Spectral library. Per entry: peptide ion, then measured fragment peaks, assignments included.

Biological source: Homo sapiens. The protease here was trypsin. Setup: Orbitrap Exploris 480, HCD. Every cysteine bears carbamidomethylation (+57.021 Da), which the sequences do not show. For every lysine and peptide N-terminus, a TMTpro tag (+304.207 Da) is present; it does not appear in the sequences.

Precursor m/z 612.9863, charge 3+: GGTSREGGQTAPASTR
112.09	5	imm R-17
115.09	5	?
116.07	3	?
141.10	3	?
158.09	7	y1-17
169.10	5	?
175.12	32	y1
230.17	5	?
256.13	3	PAS internal
259.14	4	y2-17
266.15	3	y5^2
276.17	4	y2
328.16	3	?
346.17	4	y3-17
363.20	3	y3
382.22	4	b5^2
514.26	10	y5-17
520.30	5	b3
531.29	25	y5
567.79	4	b9^2
598.31	8	?
602.32	10	y6
606.98	7	precursor-18^3
609.31	4	b10-18^2
618.32	8	b10^2
639.84	5	?
653.84	16	b11^2
703.37	12	y7
709.42	3	?
723.88	3	?
737.88	10	b13^2
746.41	6	b5-17
772.39	3	b14-18^2
781.40	7	b14^2
795.89	3	?
804.39	8	?
810.40	3	?
810.89	3	?
816.90	4	?
818.90	6	?
819.90	6	?
823.40	3	b15-17^2
823.90	3	b15-17^2 isotope
824.40	4	b15-17^2 2nd isotope
829.90	10	?
831.91	10	?
832.41	15	?
832.91	22	?
838.41	34	?
838.91	61	?
840.91	76	?
841.42	100	?
852.91	4	?
853.91	5	?
855.41	8	?
875.45	3	b6-17
888.45	5	y9
945.47	16	y10
989.50	3	b8-17
1056.51	4	y11-18
1074.52	15	y11
1151.55	4	?
1152.54	4	?
1300.62	3	y13-17
Certainty: near certain

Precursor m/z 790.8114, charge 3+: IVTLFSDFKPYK
110.07	67	?
120.08	78	imm F
136.08	32	imm Y
159.09	26	?
169.13	10	?
175.09	11	?
175.12	25	?
209.10	8	?
213.09	16	?
230.17	59	?
232.18	14	?
233.18	16	?
305.21	66	tag ion
322.19	9	?
323.22	29	?
342.13	14	?
366.22	16	?
388.29	28	?
390.30	22	a1
397.22	10	?
404.28	14	?
418.30	57	b1
422.76	15	?
451.32	98	y1
517.37	20	b2
532.34	11	?
550.39	19	?
564.40	19	?
580.37	8	?
618.41	26	b3
645.91	21	y5^2
647.89	11	?
651.43	13	?
660.40	9	?
661.38	17	?
661.89	23	?
695.33	12	?
697.41	15	?
711.44	100	y3
719.43	25	?
731.44	22	?
731.50	16	b4
744.46	8	?
762.47	12	?
819.52	13	?
830.50	20	b9^2
844.52	23	?
863.46	8	?
878.56	12	b5
905.47	8	?
927.54	9	y10^2
1047.56	15	?
1071.63	12	?
1072.63	53	?
1080.63	20	b7
1105.65	20	?
1108.16	24	?
1143.74	8	y4
1185.71	34	precursor^2
1227.70	8	b8
1242.70	9	?
1244.72	11	?
1265.67	8	?
1504.87	11	?
Certainty: near certain

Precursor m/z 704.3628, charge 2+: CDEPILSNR
110.07	7	?
115.09	21	?
120.08	6	?
158.09	9	y1-17
171.08	7	?
175.12	47	y1
183.15	10	?
202.12	11	?
220.13	7	?
226.12	54	?
230.17	24	?
232.18	7	?
233.18	15	?
272.13	10	y2-17
305.21	19	tag ion
323.22	14	?
362.24	6	?
373.19	66	?
376.19	8	y3
376.25	6	?
437.25	6	a1
451.32	11	?
458.27	10	?
465.24	7	b1
486.27	12	?
489.28	7	y4
580.27	30	b2
618.38	10	?
668.87	6	?
672.88	8	?
673.38	20	?
681.32	10	a3
683.39	8	?
687.38	11	?
695.36	10	precursor-18^2
695.86	10	precursor-18^2 isotope
696.35	11	?
699.41	65	y6
709.31	45	b3
734.43	6	?
806.36	6	b4
810.45	9	y7-18
828.46	57	y7
829.46	58	y7 isotope
919.45	18	b5
920.45	19	b5 isotope
943.48	7	y8
944.48	10	?
1032.53	8	b6
1179.56	11	?
1185.62	8	?
1189.64	7	?
1230.56	15	?
1233.57	17	?
1234.58	18	?
1235.57	21	?
1246.59	7	?
1247.59	56	?
1250.60	53	?
1251.60	74	?
1252.60	100	?
1252.72	6	?
1279.59	8	?
1281.60	5	?
Certainty: near certain

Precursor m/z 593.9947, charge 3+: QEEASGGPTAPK
110.07	3	?
116.07	2	?
145.06	2	SG internal
147.08	8	?
155.08	5	GP internal
157.06	17	?
157.13	8	?
171.11	11	PT-28 internal
175.07	6	?
175.12	8	?
181.10	22	PT-18 internal
183.08	5	?
199.11	6	PT internal
228.10	27	?
230.17	7	?
238.12	13	GPT-18 internal
246.11	6	?
252.13	5	?
256.13	3	GPT internal
274.69	24	y2^2
295.14	6	?
305.21	7	tag ion
322.19	24	?
323.22	3	?
346.18	4	?
381.70	3	?
382.17	3	?
388.29	4	?
416.21	4	?
433.27	12	b1
437.21	3	?
444.72	3	?
451.32	23	y1
473.23	2	?
547.37	6	?
548.37	100	y2
562.31	12	b2
566.26	4	?
619.41	9	y3
649.29	10	?
663.36	3	a3
691.36	25	b3
713.29	8	?
720.46	4	y4
730.44	3	?
734.40	3	a4
762.39	23	b4
764.32	29	?
821.43	3	a5
828.32	19	?
831.41	6	b5-18
849.42	15	b5
877.40	13	?
888.44	6	b6-18
906.45	19	b6
935.47	3	a7
941.40	7	?
945.46	5	b7-18
948.44	8	?
963.47	41	b7
1012.44	3	?
1027.60	3	?
1030.61	3	?
1031.62	5	?
Certainty: near certain

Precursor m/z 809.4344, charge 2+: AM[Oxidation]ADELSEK
138.05	11	?
168.06	3	?
171.08	2	?
173.15	3	?
175.12	6	?
204.09	5	?
230.17	22	?
232.18	3	?
233.18	7	?
276.21	4	?
305.21	15	tag ion
323.22	3	?
348.26	5	a1
376.25	16	b1
388.29	5	?
451.32	20	y1
459.29	3	b2-64
523.28	4	b2
530.32	3	b3-64
580.36	7	y2
594.32	2	b3
645.35	16	b4-64
667.39	18	y3
694.39	9	?
709.35	6	b4
745.40	4	?
746.40	2	?
764.91	3	?
768.43	4	?
774.39	11	b5-64
776.93	3	?
777.44	100	precursor-64^2
780.48	9	y4
800.43	3	precursor-18^2
801.92	4	?
834.48	3	?
838.39	5	b5
859.48	2	?
887.48	9	b6-64
891.50	3	y5-18
909.52	12	y5
951.47	5	b6
974.50	4	b7-64
1024.55	7	y6
1038.50	3	b7
1095.59	9	y7
1103.55	5	b8-64
1121.55	4	?
1167.55	4	b8
1178.62	7	y8-64
1242.61	3	y8
1249.65	5	?
1324.70	6	?
1380.72	3	?
1381.73	6	?
1392.73	11	?
1393.73	17	?
1396.74	14	?
1397.74	24	?
1399.75	33	?
1457.72	3	?
1459.73	3	?
1460.74	6	?
1461.74	10	?
Certainty: near certain